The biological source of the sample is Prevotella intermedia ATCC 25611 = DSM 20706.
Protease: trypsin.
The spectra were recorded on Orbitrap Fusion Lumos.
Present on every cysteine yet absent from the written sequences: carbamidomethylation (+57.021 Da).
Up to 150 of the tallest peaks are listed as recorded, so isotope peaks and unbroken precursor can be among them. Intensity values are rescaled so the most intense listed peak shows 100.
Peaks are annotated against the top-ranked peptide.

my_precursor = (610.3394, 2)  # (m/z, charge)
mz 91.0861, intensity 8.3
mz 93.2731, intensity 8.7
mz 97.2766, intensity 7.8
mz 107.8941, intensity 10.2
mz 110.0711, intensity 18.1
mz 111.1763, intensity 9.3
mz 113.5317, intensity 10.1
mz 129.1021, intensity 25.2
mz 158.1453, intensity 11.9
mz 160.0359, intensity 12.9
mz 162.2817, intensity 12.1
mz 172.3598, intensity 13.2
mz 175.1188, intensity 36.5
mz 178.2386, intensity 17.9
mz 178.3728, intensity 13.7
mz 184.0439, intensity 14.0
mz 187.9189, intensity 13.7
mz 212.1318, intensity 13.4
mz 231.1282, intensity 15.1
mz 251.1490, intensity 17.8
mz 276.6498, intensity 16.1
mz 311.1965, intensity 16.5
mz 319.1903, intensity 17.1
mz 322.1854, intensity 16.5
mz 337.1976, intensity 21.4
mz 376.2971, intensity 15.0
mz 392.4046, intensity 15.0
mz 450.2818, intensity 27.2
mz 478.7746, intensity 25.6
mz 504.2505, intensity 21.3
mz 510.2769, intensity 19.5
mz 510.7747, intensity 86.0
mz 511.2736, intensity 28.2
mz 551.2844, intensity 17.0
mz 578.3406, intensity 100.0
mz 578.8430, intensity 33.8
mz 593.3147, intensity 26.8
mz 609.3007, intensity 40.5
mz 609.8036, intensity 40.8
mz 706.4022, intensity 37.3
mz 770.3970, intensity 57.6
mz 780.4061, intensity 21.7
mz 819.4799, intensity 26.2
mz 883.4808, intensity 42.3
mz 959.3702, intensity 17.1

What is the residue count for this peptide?
Residue count: 10.

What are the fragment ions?
578.3406 (p-CH4SO 2+); 510.7747 (y8 2+); 770.3970 (y6); 883.4808 (y7); 706.4022 (y6-CH4SO); 175.1188 (y1); 578.8430 (p-CH4SO 2+ 13C); 511.2736 (y8 2+ 13C); 450.2818 (b4); 593.3147 (y5-CH4SO); 819.4799 (y7-CH4SO); 478.7746 (y8-CH4SO 2+); 337.1976 (b3); 510.2769 (y4); 110.0711 (imm. H); 319.1903 (b3-H2O); 322.1854 (int(AHL))

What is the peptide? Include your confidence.
KAHLIM(ox)PTHR
Chance of being right: 99%

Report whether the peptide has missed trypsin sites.
Number missed: 1, directly after K1.

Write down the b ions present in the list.
b3 and b4.

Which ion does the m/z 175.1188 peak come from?
The signal at m/z 175.1188 is annotated y1: the last residue (R), charge 1+.

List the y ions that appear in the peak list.
y1, y4, y6, y7 and y8.